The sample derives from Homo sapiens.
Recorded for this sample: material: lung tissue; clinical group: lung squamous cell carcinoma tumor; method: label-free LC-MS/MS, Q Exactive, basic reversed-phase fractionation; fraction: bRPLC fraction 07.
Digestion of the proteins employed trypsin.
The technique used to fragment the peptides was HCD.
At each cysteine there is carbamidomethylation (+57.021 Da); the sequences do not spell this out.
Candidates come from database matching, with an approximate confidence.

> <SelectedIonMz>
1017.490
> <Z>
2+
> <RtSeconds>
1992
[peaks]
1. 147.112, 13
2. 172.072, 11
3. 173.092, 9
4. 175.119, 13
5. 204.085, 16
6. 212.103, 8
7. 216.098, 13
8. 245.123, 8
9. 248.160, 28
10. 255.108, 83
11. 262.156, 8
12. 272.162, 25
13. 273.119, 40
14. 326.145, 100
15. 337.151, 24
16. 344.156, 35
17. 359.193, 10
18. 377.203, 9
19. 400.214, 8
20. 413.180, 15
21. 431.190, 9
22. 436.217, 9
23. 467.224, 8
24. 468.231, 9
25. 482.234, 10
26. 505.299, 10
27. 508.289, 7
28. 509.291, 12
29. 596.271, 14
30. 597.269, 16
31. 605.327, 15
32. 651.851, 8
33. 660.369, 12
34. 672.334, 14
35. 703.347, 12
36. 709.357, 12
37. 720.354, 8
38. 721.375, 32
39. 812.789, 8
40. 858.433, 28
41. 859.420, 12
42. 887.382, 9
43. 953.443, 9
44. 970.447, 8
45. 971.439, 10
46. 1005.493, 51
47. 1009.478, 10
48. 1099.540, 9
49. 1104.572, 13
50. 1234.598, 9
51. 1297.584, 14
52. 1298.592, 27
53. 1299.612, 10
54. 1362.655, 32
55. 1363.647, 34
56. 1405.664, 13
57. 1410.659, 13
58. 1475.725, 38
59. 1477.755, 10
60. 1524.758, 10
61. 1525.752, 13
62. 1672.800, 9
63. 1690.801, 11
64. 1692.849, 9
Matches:
#1 [+43.0058]-GATASQLEEVFHSEKETK (confidence 0.99)
Formula: C86H136N24O33
Cleavages seen: 14 of 17
Protein match: Serpin B13 (SERPINB13, Q9UIV8)
Residues: 47-64
Species: Homo sapiens
Measured neutral mass: 2032.965 Da
Stretches of unproven order: G1-A2, S13-E14
Peak identities: 147.112 [y1], 172.072 [b2], 173.092 [internal-AT], 216.098 [internal-SQ], 245.123 [a3], 248.160 [y2], 255.108 [b3-18], 273.119 [b3], 326.145 [b4-18], 344.156 [b4], 359.193 [y3-18], 377.203 [y3], 413.180 [b5-18], 431.190 [b5], 482.234 [internal-HSEK], 505.299 [y4], 672.334 [b7], 721.375 [y6], 858.433 [y7], 1005.493 [y8], 1104.572 [y9], 1362.655 [y11], 1363.647 [y11 M+1], 1475.725 [y12], 1672.800 [y14-18], 1690.801 [y14]